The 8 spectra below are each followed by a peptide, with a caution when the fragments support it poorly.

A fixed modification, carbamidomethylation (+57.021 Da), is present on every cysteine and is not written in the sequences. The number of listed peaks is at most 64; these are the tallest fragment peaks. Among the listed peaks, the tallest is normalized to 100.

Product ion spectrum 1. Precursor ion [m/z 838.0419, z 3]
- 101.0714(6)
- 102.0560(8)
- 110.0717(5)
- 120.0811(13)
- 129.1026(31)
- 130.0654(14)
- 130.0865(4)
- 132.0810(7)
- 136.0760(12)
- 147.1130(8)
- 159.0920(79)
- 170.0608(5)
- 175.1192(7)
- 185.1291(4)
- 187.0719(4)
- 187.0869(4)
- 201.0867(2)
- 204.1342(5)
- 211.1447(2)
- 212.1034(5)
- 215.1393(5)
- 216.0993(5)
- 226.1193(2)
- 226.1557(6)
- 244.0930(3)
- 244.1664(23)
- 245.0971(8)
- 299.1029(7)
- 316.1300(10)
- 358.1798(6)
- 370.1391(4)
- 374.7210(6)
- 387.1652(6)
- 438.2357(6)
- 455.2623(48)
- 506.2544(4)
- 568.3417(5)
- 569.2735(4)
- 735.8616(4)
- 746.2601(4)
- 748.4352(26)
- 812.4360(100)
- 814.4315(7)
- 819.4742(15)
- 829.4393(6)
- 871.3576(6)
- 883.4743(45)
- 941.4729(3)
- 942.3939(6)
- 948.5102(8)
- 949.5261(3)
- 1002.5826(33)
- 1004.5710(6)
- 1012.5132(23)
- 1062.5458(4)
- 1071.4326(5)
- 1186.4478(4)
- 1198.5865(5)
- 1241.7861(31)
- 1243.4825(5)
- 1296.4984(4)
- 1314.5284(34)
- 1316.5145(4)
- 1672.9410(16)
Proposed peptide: KPDDWNDAEDGAWEAPM(+15.99)IPNPK
Match confidence: favoured
Neutral mass: 2511.104 Da
Fragment ions:
102.0560	imm E
129.1026	y1-18
130.0865	y1-17
147.1130	y1
159.0920	imm W
187.0719	int DA
201.0867	int AE
211.1447	int IP
212.1034	int PN
226.1557	b2
244.0930	int DGA
244.1664	y2
245.0971	int PM(+15.99)
316.1300	int WE
358.1798	int PM(+15.99)I
387.1652	int AWE
438.2357	y4-17
455.2623	y4
568.3417	y5
569.2735	int PM(+15.99)IPN
748.4352	y7-64
812.4360	y7
819.4742	y8-64
871.3576	b7
883.4743	y8
942.3939	b8
948.5102	y9-64
1012.5132	y9
1071.4326	b9
1186.4478	b10
1198.5865	y10
1243.4825	b11
1296.4984	b12-18
1314.5284	b12

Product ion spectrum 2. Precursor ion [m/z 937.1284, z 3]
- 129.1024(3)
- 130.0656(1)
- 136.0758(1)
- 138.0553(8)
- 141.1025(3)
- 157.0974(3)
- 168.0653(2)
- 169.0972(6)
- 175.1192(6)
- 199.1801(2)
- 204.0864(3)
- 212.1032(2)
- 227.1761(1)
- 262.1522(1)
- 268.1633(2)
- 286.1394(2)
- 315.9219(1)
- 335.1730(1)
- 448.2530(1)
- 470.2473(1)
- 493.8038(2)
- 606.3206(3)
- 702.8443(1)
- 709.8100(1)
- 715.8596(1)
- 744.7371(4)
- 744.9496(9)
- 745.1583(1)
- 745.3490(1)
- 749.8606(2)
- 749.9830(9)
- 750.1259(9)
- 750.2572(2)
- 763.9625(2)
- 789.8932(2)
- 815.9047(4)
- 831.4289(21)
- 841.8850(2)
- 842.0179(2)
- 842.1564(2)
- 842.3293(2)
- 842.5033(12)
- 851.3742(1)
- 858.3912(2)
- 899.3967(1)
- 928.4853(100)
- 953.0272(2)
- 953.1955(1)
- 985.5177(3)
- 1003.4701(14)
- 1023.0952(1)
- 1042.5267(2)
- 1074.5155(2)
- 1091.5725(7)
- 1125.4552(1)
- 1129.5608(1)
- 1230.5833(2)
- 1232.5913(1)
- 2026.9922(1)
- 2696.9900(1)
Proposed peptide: APVSSPRPGLEPDGSMTSNPPQGTTATR as its M+1 isotope
Match confidence: probable
PTMs: none | Chemical formula: C116H190N36O43S | Species: Trypanosoma brucei | Neutral mass: 2808.363 Da (M+1 peak)
Fragment ions:
141.1025	a2
169.0972	b2
175.1192	y1
212.1032	int NP
268.1633	b3
448.2530	y4
606.3206	y6
715.8596	b15-17(2+)
789.8932	b16(2+)
831.4289	y8
928.4853	y9
1042.5267	y10
1091.5725	b11
1129.5608	y11

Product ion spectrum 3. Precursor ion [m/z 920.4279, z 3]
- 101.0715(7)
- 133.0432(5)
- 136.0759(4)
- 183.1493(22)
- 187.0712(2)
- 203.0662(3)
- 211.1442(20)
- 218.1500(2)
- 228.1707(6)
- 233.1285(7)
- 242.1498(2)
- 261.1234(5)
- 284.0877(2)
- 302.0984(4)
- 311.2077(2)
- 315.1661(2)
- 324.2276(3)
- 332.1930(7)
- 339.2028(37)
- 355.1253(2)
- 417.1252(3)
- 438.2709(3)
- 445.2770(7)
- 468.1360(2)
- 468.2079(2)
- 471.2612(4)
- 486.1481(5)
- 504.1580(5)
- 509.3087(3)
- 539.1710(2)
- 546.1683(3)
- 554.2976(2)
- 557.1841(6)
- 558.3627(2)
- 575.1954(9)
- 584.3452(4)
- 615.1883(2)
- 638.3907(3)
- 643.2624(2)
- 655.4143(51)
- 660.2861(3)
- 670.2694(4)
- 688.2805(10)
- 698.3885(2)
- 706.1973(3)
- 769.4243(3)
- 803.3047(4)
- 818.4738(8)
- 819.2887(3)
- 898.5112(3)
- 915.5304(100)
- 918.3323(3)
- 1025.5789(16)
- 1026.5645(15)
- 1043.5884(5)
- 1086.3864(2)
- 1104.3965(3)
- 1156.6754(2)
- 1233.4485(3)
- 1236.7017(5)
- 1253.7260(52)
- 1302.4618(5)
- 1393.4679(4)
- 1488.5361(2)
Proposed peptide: GDESDAIDDGEECIPLQPYPLLNAK
Match confidence: favoured
Neutral mass: 2758.262 Da
Fragment ions:
101.0715	imm Q
133.0432	imm C(cam)
136.0759	imm Y
183.1493	int IP-28
187.0712	int DA
203.0662	int SD
211.1442	int IP
218.1500	y2
233.1285	int PY-28
242.1498	int LQ
261.1234	int PY
284.0877	b3-18
302.0984	b3
315.1661	y3-17
324.2276	int IPL
332.1930	y3
339.2028	int PLQ
417.1252	int DDGE
438.2709	int PLLN
445.2770	y4
471.2612	int PYPL
486.1481	b5-18
504.1580	b5
509.3087	int PLLNA
557.1841	b6-18
558.3627	y5
575.1954	b6
584.3452	int PYPLL
638.3907	y6-17
655.4143	y6
660.2861	a7
670.2694	b7-18
688.2805	b7
698.3885	int PYPLLN
803.3047	b8
818.4738	y7
898.5112	y8-17
915.5304	y8
918.3323	b9
1026.5645	y9-17
1043.5884	y9
1086.3864	b11-18
1104.3965	b11
1156.6754	y10
1233.4485	b12
1236.7017	y11-17
1253.7260	y11
1393.4679	b13
1488.5361	b14-18

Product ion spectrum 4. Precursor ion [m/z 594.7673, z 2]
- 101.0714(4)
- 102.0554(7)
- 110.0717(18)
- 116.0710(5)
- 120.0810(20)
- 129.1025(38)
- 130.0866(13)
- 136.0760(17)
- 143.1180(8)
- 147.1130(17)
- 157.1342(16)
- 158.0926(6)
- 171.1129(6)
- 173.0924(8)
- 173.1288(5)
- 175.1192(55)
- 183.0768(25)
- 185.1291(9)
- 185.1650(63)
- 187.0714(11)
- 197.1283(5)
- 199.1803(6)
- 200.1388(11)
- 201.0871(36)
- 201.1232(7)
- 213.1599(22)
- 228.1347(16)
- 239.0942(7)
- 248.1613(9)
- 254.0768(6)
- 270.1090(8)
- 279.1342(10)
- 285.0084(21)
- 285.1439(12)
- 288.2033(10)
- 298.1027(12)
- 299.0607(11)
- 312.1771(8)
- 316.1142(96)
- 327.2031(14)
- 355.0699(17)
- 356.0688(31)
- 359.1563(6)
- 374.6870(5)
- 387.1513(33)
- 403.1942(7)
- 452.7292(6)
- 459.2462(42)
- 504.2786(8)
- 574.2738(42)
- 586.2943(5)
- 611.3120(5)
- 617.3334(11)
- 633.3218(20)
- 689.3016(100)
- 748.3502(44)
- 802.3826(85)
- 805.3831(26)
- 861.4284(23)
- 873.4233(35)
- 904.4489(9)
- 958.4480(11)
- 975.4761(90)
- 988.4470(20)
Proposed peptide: (+27.99)-TADALDDFHR
Match confidence: favoured
Not ruled out: T(+27.99)ADALDDFHR, outside chance
Localization is not certain.
Species: Trypanosoma brucei | Neutral mass: 1187.520 Da
Fragment ions (first sequence):
102.0554	a1
110.0717	imm H
120.0810	imm F
157.1342	int AL-28
158.0926	y1-17
173.0924	a2
175.1192	y1
183.0768	b2-18
185.1291	int AL
187.0714	int AD
201.0871	b2
298.1027	b3-18
312.1771	y2
316.1142	b3
359.1563	a4
387.1513	b4
459.2462	y3
574.2738	y4
689.3016	y5
802.3826	y6
873.4233	y7
988.4470	y8

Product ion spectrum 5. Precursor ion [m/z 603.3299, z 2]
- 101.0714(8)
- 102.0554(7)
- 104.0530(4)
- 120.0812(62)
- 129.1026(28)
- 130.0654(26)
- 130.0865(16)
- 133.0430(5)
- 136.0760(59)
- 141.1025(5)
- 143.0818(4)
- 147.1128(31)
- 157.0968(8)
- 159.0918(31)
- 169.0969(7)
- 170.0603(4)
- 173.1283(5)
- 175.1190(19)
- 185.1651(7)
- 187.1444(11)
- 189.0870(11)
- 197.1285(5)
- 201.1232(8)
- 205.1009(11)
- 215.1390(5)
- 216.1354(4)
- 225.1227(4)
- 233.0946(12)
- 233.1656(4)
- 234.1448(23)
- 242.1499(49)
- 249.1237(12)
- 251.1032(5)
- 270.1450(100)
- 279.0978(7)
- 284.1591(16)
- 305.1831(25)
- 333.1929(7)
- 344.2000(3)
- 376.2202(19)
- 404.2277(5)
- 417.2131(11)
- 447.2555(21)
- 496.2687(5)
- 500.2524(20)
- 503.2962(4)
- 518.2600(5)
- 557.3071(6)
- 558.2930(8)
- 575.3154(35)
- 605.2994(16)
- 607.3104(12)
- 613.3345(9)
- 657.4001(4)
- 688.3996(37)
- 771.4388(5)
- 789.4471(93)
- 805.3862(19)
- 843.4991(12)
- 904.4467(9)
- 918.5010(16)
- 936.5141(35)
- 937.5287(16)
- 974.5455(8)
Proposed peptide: (+27.99)-GALFTLQAAASK
Match confidence: probable
PTMs: formylation on the N-terminus | Chemical formula: C54H88N14O17 | Precursor mass error: +0.0 ppm | Species: Trypanosoma brucei | Neutral mass: 1204.645 Da
Fragment ions:
101.0714	imm Q
120.0812	imm F
129.1026	y1-18
130.0865	y1-17
143.0818	int AA
147.1128	y1
187.1444	int TL-28
197.1285	int TL-18
215.1390	int TL
216.1354	y2-18
234.1448	y2
242.1499	a3
249.1237	int FT
270.1450	b3
305.1831	y3
376.2202	y4
417.2131	b4
447.2555	y5
500.2524	b5-18
518.2600	b5
557.3071	y6-18
558.2930	y6-17
575.3154	y6
613.3345	b6-18
688.3996	y7
771.4388	y8-18
789.4471	y8
918.5010	y9-18
936.5141	y9

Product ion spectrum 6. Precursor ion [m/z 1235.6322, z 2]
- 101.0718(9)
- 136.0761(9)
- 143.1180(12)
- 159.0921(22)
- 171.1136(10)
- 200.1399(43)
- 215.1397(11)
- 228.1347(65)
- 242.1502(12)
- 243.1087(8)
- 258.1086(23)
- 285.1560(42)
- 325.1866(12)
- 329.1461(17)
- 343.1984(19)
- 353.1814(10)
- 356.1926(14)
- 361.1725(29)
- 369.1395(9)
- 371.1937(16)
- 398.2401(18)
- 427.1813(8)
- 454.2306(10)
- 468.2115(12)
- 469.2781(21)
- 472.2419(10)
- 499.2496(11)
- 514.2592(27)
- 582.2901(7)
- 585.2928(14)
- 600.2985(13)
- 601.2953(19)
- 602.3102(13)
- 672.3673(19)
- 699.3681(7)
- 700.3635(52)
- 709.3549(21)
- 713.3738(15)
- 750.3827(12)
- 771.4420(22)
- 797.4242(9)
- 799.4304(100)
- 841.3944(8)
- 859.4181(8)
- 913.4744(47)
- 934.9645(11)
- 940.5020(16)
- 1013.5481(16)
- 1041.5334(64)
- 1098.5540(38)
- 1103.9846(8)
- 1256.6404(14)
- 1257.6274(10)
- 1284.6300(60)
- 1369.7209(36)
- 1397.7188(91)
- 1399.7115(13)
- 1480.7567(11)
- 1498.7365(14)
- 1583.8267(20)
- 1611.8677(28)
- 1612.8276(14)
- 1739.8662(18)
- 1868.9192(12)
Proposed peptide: RVEESVVNQGWITLQEAGINLD
Match confidence: secure
PTMs: none | Chemical formula: C107H172N30O37 | Precursor mass error: -0.0 ppm | Species: Escherichia coli | Neutral mass: 2469.250 Da
Fragment ions:
101.0718	imm Q
143.1180	int GI-28
159.0921	imm W
171.1136	int GI
200.1399	int IN-28
215.1397	int IT
228.1347	int IN
242.1502	int LQ
243.1087	int NQ
258.1086	int QE
285.1560	int GIN
325.1866	int TLQ-18
329.1461	int QEA
343.1984	int TLQ
353.1814	int LQE-18
356.1926	int AGIN
361.1725	y3
371.1937	int LQE
398.2401	int GINL
472.2419	int TLQE
514.2592	b4
585.2928	y6-17
601.2953	b5
602.3102	y6
672.3673	a6
699.3681	b12(2+)
700.3635	b6
771.4420	a7
797.4242	b14-18(2+)
799.4304	b7
841.3944	y8-18
859.4181	y8
913.4744	b8
1041.5334	b9
1098.5540	b10
1256.6404	a11
1284.6300	b11
1369.7209	a12
1397.7188	b12
1480.7567	b13-18
1611.8677	b14

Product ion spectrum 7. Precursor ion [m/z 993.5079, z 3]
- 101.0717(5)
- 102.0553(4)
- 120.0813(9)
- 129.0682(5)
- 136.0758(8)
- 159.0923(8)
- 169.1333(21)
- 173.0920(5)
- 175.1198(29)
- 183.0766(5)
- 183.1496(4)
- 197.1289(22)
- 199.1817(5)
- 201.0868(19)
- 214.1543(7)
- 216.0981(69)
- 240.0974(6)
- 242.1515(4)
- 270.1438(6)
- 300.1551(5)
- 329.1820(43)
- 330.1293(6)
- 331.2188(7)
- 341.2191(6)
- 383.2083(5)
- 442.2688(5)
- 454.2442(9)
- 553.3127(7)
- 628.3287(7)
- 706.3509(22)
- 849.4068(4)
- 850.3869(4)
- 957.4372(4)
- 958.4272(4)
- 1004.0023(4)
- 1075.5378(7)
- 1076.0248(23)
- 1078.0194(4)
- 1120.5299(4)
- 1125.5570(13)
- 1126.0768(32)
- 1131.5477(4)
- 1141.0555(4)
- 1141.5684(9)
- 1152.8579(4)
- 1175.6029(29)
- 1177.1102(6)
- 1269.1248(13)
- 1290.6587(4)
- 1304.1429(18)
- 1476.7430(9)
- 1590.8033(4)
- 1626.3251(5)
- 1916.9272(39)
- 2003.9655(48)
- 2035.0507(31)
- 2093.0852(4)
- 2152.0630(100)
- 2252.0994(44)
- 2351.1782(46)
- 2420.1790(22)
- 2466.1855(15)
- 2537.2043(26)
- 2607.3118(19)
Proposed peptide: TNLIAGGAMN(+0.98)GQLFLWDLDKISGSAAGTR
Match confidence: favoured
Neutral mass: 2977.502 Da
Fragment ions:
101.0717	imm Q
120.0813	imm F
159.0923	imm W
175.1198	y1
216.0981	b2
242.1515	int IAG
329.1820	b3
341.2191	int NLI
442.2688	b4
706.3509	y8
1075.5378	y20(2+)
1141.0555	y21(2+)
1269.1248	y25(2+)
1290.6587	y13
1476.7430	y14
1916.9272	b18
2035.0507	y19
2466.1855	y24
2537.2043	y25

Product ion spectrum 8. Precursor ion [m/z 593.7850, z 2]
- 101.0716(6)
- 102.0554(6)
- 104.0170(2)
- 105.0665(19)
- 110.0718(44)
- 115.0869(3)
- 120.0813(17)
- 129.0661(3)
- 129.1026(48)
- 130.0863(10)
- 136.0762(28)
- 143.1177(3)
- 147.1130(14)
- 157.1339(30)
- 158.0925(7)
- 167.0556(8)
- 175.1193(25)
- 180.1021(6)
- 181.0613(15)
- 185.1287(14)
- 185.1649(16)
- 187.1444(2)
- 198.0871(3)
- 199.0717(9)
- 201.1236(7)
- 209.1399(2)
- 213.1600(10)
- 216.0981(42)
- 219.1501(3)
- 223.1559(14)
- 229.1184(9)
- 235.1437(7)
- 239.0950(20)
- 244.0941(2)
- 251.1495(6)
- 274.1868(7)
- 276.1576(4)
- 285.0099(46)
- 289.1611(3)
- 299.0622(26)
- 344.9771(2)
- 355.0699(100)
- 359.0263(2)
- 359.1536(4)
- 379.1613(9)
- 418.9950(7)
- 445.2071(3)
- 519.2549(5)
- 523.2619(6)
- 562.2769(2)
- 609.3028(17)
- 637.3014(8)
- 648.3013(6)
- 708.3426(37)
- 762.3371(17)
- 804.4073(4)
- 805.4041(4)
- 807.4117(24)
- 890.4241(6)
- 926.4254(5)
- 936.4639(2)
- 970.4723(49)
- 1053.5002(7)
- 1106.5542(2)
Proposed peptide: SQYVANSFNR as its M+1 isotope
Match confidence: secure
PTMs: none | Chemical formula: C51H76N16O17 | Species: Trypanosoma brucei | Neutral mass: 1185.555 Da (M+1 peak)
Fragment ions:
101.0716	imm Q
120.0813	imm F
136.0762	imm Y
158.0925	y1-17
175.1193	y1
198.0871	b2-18
199.0717	b2-17
216.0981	b2
289.1611	y2
379.1613	b3
523.2619	y4
637.3014	y5
708.3426	y6
807.4117	y7
970.4723	y8

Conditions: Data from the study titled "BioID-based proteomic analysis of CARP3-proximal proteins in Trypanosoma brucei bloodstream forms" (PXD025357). The sample comes from Trypanosoma brucei. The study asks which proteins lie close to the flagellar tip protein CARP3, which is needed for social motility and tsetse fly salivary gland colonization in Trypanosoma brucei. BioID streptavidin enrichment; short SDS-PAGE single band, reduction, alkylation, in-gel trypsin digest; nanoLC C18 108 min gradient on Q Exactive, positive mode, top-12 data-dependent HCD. Proteins were subjected to digestion with trypsin. For these measurements the instrument was Q Exactive. These are deconvoluted peaks, so an ion of higher charge, the precursor included, can appear at its 1+ m/z.